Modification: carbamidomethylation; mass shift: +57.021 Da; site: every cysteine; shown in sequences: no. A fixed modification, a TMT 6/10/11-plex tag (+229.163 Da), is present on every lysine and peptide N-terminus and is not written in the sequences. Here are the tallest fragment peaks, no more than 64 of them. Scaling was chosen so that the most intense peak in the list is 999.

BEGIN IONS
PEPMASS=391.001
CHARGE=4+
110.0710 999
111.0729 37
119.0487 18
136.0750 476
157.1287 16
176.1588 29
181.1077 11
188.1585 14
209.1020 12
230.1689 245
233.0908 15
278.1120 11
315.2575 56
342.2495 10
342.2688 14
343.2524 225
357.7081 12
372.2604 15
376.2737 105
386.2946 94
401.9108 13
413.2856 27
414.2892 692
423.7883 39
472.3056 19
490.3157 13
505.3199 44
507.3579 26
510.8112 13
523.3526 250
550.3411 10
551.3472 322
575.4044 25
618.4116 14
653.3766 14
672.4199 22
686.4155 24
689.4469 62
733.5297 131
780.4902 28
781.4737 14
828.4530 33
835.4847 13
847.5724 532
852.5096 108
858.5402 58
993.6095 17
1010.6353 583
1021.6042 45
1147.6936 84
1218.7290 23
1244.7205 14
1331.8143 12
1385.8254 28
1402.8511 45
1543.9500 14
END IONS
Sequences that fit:
  LAHYNKK: 0.99
Mods: only the fixed ones | Chemical formula: C64[13C]12H124N15[15N]3O16 | Monoisotopic mass: 1559.9756 Da | Matched intensity: 85% | Backbone bonds with an ion: 6 of 6 | Observed mass: 1559.975 Da
Ion assignments: imm. H 110.0710, imm. H 13C 111.0729, imm. Y 136.0750, int(AH-CO) 181.1077, int(AH) 209.1020, whole tag 230.1689, int(YN) 278.1120, a1+ 315.2575, b1+ 343.2524, b4++ 357.7081, y1+ 376.2737, a2+ 386.2946, b2+ 414.2892, int(NK) 472.3056, a3+ 523.3526, b3+ 551.3472, y2+ 733.5297, b5+ 828.4530, y3+ 847.5724, y4-NH3+ 993.6095, y4+ 1010.6353, y5+ 1147.6936, y6+ 1218.7290

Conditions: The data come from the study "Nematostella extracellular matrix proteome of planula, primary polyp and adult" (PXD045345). Source species: Nematostella vectensis. Sample details: material: decellularized mesoglea (extracellular matrix). Enzyme: trypsin. The mass spectrometer was Q Exactive.